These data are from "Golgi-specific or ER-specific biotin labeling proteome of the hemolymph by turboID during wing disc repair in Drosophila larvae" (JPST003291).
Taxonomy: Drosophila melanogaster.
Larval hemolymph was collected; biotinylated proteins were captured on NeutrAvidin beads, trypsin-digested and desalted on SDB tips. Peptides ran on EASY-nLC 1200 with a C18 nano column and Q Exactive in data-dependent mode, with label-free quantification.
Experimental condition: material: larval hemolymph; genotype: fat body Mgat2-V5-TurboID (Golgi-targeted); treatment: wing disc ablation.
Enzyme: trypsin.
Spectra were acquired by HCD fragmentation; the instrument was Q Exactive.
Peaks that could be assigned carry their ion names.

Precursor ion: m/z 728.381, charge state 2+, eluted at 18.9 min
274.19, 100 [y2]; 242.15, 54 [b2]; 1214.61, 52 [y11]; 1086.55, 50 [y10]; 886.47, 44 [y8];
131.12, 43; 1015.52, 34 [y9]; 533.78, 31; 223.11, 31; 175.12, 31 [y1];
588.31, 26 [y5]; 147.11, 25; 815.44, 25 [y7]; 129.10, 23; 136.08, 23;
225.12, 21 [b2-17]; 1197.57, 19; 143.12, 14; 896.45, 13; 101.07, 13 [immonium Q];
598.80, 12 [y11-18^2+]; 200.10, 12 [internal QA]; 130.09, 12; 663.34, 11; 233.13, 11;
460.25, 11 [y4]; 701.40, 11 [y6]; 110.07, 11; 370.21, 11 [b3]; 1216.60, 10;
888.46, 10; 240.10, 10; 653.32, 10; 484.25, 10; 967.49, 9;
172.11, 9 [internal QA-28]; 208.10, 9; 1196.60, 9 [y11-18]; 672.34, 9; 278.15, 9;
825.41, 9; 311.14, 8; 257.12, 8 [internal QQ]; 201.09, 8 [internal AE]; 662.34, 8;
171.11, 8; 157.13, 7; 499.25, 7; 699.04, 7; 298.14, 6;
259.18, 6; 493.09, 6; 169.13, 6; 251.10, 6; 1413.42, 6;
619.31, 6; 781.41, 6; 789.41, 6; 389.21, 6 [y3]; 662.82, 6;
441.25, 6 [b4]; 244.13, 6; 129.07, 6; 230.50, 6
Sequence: LQQAEANIQADVR
Probability correct: 99%
PTMs: none
Chemical formula: C60H102N20O22
Explained intensity: 53%
Bond coverage: 11 of 12
Order not shown by the fragments: L1-Q2